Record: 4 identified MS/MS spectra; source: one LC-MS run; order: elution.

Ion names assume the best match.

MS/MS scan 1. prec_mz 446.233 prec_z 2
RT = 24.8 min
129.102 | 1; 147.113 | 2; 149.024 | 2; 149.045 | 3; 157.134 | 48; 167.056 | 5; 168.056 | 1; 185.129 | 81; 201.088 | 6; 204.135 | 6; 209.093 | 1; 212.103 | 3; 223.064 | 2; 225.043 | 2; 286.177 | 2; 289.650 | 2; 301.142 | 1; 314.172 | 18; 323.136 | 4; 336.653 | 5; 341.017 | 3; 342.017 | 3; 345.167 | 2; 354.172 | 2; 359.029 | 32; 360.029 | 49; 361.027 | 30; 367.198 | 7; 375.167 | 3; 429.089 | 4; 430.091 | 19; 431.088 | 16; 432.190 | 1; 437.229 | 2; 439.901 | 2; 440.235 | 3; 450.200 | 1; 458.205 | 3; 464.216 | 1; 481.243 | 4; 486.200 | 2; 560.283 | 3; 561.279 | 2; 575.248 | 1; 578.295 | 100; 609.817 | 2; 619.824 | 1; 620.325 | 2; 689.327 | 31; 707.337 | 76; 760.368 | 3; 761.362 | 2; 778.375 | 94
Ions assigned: [(147.113, "y_1"), (204.135, "y_2"), (367.198, "y_3"), (481.243, "y_4"), (578.295, "y_5"), (289.650, "y_5²⁺"), (707.337, "y_6"), (354.172, "y_6²⁺"), (778.375, "y_7"), (185.129, "b_2"), (314.172, "b_3"), (129.102, "y_1-H2O"), (464.216, "y_4-NH3"), (689.327, "y_6-H2O"), (345.167, "y_6-H2O²⁺"), (760.368, "y_7-H2O"), (157.134, "a_2"), (286.177, "a_3"), (437.229, "parent-H2O²⁺"), (201.088, "int. AE"), (212.103, "int. PN"), (375.167, "int. PNY"), (432.190, "int. PNYG")]
Peptide call: IAEPNYGK, probability 99%
Formula: C40H62N10O13
Cleavages seen: 7 of 7

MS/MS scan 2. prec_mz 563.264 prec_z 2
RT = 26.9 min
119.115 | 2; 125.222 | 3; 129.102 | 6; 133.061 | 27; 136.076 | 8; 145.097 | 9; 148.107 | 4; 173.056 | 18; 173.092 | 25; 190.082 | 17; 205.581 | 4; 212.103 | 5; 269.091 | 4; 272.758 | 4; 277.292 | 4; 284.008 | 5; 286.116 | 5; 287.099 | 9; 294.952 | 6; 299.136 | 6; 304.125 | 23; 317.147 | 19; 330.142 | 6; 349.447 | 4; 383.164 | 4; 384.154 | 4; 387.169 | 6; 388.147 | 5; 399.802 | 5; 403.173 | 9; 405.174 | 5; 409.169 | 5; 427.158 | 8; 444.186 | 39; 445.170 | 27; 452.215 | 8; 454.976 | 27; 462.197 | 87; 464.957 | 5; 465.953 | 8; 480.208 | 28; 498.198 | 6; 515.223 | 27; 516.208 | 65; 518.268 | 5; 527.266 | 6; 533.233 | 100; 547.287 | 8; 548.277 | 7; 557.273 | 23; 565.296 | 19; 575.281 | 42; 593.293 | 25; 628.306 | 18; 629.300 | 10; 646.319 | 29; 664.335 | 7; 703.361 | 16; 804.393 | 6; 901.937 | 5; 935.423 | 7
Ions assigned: [(133.061, "y_1"), (190.082, "y_2"), (304.125, "y_3"), (405.174, "y_4"), (462.197, "y_5"), (533.233, "y_6"), (646.319, "y_7"), (173.092, "b_2"), (317.147, "b_4"), (480.208, "b_5"), (593.293, "b_6"), (664.335, "b_7"), (173.056, "y_2-NH3"), (286.116, "y_3-H2O"), (287.099, "y_3-NH3"), (387.169, "y_4-H2O"), (388.147, "y_4-NH3"), (444.186, "y_5-H2O"), (445.170, "y_5-NH3"), (515.223, "y_6-H2O"), (516.208, "y_6-NH3"), (628.306, "y_7-H2O"), (629.300, "y_7-NH3"), (935.423, "y_10-H2O"), (212.103, "b_3-H2O"), (299.136, "b_4-H2O"), (575.281, "b_6-H2O"), (804.393, "b_9-H2O"), (145.097, "a_2"), (452.215, "a_5"), (565.296, "a_6"), (330.142, "int. GTNG"), (136.076, "imm. Y")]
Peptide call: ATGSYIAGTNGN, probability 99%
Formula: C46H72N14O19
Cleavages seen: 9 of 11

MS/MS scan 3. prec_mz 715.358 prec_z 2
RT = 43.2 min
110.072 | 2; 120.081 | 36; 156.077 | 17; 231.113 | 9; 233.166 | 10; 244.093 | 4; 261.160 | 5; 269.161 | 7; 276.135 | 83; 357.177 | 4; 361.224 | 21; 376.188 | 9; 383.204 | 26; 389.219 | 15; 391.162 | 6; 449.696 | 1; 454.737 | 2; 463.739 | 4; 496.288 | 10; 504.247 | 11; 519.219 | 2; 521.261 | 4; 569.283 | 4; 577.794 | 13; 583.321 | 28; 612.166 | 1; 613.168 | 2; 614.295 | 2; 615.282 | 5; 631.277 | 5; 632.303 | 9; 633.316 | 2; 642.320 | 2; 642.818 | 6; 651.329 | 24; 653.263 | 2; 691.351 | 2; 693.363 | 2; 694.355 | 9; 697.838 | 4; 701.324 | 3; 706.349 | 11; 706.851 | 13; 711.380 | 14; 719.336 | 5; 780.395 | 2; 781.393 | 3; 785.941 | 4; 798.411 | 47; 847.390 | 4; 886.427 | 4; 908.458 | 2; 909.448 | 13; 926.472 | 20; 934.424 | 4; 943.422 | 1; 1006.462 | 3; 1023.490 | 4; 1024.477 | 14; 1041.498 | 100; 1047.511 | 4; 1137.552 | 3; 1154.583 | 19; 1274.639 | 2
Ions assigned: [(156.077, "y_1"), (269.161, "y_2"), (383.204, "y_3"), (496.288, "y_4"), (583.321, "y_5"), (711.380, "y_6"), (798.411, "y_7"), (926.472, "y_8"), (463.739, "y_8²⁺"), (1041.498, "y_9"), (1154.583, "y_10"), (577.794, "y_10²⁺"), (651.329, "y_11²⁺"), (276.135, "b_3"), (389.219, "b_4"), (504.247, "b_5"), (632.303, "b_6"), (719.336, "b_7"), (847.390, "b_8"), (934.424, "b_9"), (1047.511, "b_10"), (1274.639, "b_12"), (693.363, "y_6-H2O"), (694.355, "y_6-NH3"), (780.395, "y_7-H2O"), (908.458, "y_8-H2O"), (909.448, "y_8-NH3"), (454.737, "y_8-H2O²⁺"), (1023.490, "y_9-H2O"), (1024.477, "y_9-NH3"), (1137.552, "y_10-NH3"), (569.283, "y_10-NH3²⁺"), (642.320, "y_11-H2O²⁺"), (642.818, "y_11-NH3²⁺"), (614.295, "b_6-H2O"), (615.282, "b_6-NH3"), (701.324, "b_7-H2O"), (361.224, "a_4"), (706.349, "parent-H2O²⁺"), (706.851, "parent-NH3²⁺"), (233.166, "int. FI-CO"), (244.093, "int. DQ"), (261.160, "int. FI"), (357.177, "int. IDQ"), (376.188, "int. FID"), (110.072, "imm. H"), (120.081, "imm. F")]
Peptide call: GAFIDQSQSLNIH, probability 99%
Formula: C62H96N18O21
Cleavages seen: 11 of 12

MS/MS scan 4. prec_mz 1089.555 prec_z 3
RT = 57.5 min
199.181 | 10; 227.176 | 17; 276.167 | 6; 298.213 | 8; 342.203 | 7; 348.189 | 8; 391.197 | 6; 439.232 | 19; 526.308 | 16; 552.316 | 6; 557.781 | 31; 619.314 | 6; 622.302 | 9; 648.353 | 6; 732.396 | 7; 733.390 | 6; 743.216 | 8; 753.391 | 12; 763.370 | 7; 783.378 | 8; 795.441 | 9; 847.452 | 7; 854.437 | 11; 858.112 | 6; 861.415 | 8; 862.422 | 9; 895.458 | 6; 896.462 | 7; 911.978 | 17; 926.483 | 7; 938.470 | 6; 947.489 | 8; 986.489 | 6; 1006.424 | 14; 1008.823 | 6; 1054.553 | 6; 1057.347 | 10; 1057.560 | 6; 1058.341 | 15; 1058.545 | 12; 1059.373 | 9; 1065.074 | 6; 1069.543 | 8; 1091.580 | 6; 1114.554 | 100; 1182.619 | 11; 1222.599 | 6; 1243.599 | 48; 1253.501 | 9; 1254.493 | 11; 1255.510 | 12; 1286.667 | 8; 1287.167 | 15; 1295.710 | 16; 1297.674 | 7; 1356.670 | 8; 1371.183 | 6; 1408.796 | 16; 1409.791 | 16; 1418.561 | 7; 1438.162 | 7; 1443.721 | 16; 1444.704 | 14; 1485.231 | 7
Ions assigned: [(276.167, "y_2"), (439.232, "y_3"), (552.316, "y_4"), (753.391, "y_6"), (854.437, "y_7"), (1114.554, "y_9"), (557.781, "y_9²⁺"), (1243.599, "y_10"), (622.302, "y_10²⁺"), (1356.670, "y_11"), (1443.721, "y_12"), (227.176, "b_2"), (298.213, "b_3"), (526.308, "b_5"), (795.441, "b_8"), (1054.553, "b_11"), (1182.619, "b_12"), (1295.710, "b_13"), (1408.796, "b_14"), (648.353, "y_5-H2O"), (199.181, "a_2"), (391.197, "int. NIY"), (1409.791, "b_14+i")]
Peptide call: LIAPMPTASTAQILGNNESIEPYTSNIYTR picked at isotope +1, probability 90%
Formula: C143H229N37O48S
Cleavages seen: 17 of 29

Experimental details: The sample was sourced from Homo sapiens. Precursors were fragmented using HCD.